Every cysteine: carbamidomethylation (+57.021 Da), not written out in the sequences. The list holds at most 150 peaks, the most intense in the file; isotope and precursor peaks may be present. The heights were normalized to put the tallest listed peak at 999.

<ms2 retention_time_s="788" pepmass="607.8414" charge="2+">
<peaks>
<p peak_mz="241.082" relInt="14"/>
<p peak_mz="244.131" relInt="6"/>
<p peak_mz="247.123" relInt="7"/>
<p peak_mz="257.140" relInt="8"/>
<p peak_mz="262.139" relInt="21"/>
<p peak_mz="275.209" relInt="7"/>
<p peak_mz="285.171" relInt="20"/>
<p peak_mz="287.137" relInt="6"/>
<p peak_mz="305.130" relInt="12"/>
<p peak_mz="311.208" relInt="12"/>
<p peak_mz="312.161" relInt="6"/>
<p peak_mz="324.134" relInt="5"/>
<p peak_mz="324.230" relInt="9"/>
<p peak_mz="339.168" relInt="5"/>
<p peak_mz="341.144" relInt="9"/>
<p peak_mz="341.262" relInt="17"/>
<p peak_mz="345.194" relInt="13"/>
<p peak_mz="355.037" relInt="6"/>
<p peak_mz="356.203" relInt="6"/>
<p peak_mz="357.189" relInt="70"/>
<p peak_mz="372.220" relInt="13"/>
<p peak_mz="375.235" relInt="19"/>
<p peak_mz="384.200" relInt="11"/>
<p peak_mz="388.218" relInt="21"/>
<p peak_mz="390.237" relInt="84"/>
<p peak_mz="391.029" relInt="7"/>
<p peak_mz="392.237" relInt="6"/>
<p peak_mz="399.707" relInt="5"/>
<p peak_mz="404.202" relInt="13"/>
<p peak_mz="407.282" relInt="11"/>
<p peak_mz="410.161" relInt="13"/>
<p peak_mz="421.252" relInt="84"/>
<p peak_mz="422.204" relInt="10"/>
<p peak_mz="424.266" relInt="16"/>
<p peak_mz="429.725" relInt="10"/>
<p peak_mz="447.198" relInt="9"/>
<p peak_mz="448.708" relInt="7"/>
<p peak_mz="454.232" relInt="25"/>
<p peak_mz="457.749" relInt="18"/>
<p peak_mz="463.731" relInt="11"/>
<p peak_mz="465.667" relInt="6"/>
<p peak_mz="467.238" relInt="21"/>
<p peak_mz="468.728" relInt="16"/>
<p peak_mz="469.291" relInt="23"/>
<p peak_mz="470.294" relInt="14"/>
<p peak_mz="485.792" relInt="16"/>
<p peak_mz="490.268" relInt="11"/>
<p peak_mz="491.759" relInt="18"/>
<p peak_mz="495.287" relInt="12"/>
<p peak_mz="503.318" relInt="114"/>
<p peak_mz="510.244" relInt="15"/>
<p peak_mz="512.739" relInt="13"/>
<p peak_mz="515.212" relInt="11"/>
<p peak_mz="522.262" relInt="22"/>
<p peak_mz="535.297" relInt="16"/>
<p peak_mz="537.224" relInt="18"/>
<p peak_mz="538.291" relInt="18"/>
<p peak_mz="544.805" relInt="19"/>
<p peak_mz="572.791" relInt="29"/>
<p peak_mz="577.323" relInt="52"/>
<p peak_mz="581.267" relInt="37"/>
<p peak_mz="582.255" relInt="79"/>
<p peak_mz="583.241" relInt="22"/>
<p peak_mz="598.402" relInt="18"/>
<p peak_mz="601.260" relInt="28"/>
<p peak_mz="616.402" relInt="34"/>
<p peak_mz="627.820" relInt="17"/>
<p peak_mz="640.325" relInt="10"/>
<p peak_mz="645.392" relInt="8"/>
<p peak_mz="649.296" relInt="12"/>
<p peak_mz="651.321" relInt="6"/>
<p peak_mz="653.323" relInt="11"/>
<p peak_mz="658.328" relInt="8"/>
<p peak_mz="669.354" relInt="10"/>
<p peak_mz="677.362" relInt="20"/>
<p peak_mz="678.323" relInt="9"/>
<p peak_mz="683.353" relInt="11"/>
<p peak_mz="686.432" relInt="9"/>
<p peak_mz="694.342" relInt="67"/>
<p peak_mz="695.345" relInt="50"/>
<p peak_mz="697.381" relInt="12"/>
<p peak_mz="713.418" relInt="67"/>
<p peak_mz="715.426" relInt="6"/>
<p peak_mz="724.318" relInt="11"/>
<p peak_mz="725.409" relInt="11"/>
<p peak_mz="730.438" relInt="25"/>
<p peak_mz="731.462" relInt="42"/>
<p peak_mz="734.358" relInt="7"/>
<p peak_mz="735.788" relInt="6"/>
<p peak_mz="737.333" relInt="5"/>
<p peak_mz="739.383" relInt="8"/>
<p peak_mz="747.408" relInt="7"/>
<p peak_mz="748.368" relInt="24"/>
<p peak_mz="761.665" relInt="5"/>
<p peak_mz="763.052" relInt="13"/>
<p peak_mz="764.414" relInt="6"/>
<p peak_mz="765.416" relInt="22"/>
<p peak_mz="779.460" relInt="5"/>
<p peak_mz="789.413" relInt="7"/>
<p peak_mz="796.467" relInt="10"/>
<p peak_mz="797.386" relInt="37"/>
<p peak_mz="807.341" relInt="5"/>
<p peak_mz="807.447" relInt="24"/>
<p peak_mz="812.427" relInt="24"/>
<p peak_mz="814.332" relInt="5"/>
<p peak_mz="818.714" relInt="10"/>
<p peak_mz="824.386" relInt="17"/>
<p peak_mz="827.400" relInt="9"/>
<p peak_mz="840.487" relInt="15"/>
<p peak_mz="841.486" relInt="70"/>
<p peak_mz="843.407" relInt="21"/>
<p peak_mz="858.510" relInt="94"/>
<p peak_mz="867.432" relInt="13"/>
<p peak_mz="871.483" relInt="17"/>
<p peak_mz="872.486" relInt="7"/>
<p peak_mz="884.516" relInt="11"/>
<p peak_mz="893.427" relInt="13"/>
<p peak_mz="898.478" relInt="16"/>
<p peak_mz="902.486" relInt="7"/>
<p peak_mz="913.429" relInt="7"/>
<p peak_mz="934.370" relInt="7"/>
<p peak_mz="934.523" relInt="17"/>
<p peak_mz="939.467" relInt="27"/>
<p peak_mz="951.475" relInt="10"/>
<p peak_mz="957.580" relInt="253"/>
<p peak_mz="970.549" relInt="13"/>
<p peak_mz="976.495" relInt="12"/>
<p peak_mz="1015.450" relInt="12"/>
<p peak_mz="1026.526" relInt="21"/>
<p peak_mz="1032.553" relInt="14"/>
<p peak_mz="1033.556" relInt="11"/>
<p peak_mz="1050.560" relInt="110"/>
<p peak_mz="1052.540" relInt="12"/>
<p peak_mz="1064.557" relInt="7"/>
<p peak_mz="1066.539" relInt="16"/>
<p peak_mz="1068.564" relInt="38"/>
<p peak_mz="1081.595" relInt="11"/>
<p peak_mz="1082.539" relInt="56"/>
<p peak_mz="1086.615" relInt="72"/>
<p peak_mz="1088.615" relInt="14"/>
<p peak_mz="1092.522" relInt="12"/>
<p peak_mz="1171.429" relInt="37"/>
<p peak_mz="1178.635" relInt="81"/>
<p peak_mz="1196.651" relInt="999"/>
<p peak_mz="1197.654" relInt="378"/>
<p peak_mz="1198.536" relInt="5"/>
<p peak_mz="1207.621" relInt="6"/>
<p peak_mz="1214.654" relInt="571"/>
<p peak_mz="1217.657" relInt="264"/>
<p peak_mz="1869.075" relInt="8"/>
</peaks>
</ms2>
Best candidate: QEVQNLIKDK (confidence 0.99)
Formula: C52H91N15O18; Protein match: Dihydropyrimidinase-related protein 3 (DPYSL3, Q14195); Precursor neutral mass: 1213.668 Da
Fragment matches: 241.082 [b2-NH3]; 244.131 [y2-H2O]; 262.139 [y2]; 339.168 [b3-H2O]; 372.220 [y3-H2O]; 390.237 [y3]; 470.294 [int(LIKD)]; 503.318 [y4]; 535.297 [y9-NH3 2+]; 581.267 [b5-H2O]; 582.255 [b5-NH3]; 598.402 [y5-H2O]; 616.402 [y5]; 694.342 [b6-H2O]; 695.345 [b6-H2O isotope]; 713.418 [y6-NH3]; 730.438 [y6]; 807.447 [b7-H2O]; 840.487 [y7-H2O]; 841.486 [y7-NH3]; 858.510 [y7]; 957.580 [y8]; 1050.560 [b9-H2O]; 1068.564 [b9]; 1086.615 [y9]

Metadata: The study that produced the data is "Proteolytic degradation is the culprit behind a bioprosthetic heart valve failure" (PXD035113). The sample comes from Homo sapiens. Enzyme used for proteolysis: trypsin. The measurements were made on maXis.